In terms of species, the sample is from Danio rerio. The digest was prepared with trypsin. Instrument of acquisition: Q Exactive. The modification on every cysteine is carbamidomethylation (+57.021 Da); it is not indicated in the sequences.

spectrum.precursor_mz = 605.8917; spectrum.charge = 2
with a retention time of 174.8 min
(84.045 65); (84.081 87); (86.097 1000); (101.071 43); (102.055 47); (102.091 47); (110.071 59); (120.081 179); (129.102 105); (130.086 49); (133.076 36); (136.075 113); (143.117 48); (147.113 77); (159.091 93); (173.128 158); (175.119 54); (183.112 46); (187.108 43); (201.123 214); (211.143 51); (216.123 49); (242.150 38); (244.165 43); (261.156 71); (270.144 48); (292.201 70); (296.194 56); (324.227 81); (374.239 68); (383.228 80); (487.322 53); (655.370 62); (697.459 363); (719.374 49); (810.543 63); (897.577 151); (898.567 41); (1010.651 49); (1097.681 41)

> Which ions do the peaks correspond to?
147.113 (y1) | 261.156 (y3) | 374.239 (y4) | 487.322 (y5) | 697.459 (y7) | 810.543 (y8) | 897.577 (y9) | 1010.651 (y10) | 1097.681 (y11) | 201.123 (b2) | 129.102 (y1-H2O) | 130.086 (y1-NH3) | 187.108 (y2-NH3) | 183.112 (b2-H2O) | 296.194 (b3-H2O) | 383.228 (b4-H2O) | 173.128 (a2) | 211.143 (LP internal) | 324.227 (LPL internal) | 84.081 (imm K-NH3) | 86.097 (imm L/I)

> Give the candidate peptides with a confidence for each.
ISISLPLLLGGK (confident, 99%)

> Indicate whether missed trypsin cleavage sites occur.
The peptide contains none.

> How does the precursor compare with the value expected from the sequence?
Error -0.7 ppm vs. calculated m/z 605.8921.

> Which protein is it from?
Apolipoprotein B-100 (apoba, A0A8N7T7N7), residues 1261 to 1272.

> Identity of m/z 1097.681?
At m/z 1097.681 the ion is y11, which denotes the last 11 residues (SISLPLLLGGK), charge 1+.